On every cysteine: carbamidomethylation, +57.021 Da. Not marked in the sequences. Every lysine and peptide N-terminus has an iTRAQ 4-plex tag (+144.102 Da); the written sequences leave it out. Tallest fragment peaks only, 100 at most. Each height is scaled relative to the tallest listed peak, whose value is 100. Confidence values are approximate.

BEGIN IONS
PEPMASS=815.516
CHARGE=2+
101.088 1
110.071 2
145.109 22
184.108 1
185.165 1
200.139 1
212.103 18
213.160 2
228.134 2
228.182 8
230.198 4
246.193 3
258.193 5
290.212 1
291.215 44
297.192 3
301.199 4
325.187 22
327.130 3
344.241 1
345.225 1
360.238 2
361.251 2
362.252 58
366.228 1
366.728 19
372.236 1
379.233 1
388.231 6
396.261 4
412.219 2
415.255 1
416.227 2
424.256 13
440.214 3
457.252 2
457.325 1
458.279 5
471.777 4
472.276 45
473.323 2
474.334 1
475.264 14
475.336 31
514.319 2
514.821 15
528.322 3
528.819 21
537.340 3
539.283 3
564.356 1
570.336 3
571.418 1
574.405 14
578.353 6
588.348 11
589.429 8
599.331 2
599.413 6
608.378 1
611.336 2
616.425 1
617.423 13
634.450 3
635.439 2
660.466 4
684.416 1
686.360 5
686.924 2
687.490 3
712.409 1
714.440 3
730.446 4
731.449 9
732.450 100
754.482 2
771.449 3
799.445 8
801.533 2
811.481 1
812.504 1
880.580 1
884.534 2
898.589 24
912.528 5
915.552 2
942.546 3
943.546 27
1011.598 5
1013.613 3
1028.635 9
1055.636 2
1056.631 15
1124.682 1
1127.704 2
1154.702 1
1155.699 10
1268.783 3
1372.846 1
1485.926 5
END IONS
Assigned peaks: 145.109 [intact tag] | 184.108 [internal PN-CO] | 185.165 [internal IV-CO] | 200.139 [internal NI-CO] | 212.103 [internal PN] | 213.160 [internal IV] | 228.134 [internal NI] | 230.198 [a1] | 258.193 [b1] | 291.215 [y1] | 325.187 [internal PNI] | 327.130 [internal DPN] | 344.241 [y2-H2O] | 345.225 [b2] | 360.238 [internal SK] | 362.252 [y2] | 388.231 [internal KD] | 415.255 [b5++] | 424.256 [internal PNIV] | 440.214 [internal DPNI] | 457.252 [internal SKD-H2O] | 457.325 [y3-H2O] | 472.276 [b6++] | 475.264 [internal SKD] | 475.336 [y3] | 528.819 [b7++] | 537.340 [internal PNIVI] | 574.405 [y4] | 578.353 [b8++] | 589.429 [a3] | 599.331 [internal KDPN] | 599.413 [b3-H2O] | 608.378 [internal PNIVIA] | 617.423 [b3] | 686.924 [y10++] | 687.490 [y5] | 714.440 [b4-H2O] | 732.450 [b4] | 801.533 [y6] | 898.589 [y7] | 915.552 [a6] | 943.546 [b6] | 1013.613 [y8] | 1028.635 [a7] | 1056.631 [b7] | 1127.704 [a8] | 1155.699 [b8] | 1268.783 [b9] | 1372.846 [y10]
Peptide candidates:
#1 LSKDPNIVIAK [secure, 99%]
Modified residues: only the fixed ones
Intensity explained: 77%
Protein: Protein disulfide-isomerase A3 (Pdia3, P27773)
Order not shown by the fragments: none

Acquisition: The origin of the sample is Mus musculus. Sample conditions: material: sperm; itraq mix: Cmtm4 knockout and wild type. For digestion, trypsin was used. The experiment used Q Exactive as its mass spectrometer.